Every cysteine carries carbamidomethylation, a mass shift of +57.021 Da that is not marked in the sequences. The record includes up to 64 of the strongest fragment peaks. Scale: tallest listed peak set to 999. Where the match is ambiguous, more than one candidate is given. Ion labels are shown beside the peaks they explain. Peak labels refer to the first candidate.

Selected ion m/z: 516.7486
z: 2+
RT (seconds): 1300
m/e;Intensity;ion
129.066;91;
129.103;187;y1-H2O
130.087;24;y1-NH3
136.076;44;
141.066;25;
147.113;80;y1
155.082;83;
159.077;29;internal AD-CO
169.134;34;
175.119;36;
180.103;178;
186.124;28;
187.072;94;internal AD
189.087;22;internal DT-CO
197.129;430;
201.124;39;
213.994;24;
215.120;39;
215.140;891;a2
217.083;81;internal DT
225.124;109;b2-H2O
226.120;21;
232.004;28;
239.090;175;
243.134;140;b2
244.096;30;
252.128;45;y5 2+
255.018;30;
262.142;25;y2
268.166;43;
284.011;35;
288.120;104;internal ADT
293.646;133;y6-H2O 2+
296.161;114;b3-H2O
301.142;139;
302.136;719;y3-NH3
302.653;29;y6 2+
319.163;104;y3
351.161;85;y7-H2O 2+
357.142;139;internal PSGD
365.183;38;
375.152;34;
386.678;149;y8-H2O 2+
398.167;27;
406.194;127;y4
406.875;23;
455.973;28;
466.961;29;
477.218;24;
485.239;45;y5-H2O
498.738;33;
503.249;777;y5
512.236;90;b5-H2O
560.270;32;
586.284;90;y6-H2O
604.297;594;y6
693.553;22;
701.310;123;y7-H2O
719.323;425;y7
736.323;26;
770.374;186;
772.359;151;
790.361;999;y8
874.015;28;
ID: EIADTPSGDK
Confidence: confident
Modifications: none
Theoretical neutral mass: 1031.4771 Da
Precursor mass error: +5.3 ppm
Matched intensity: 75%
Bond coverage: 8 of 9
Protein's organism: Homo sapiens
Observed mass: 1031.483 Da
Stretches of unproven order: E1-I2

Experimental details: Sample species: Homo sapiens. Method used for fragmentation: HCD.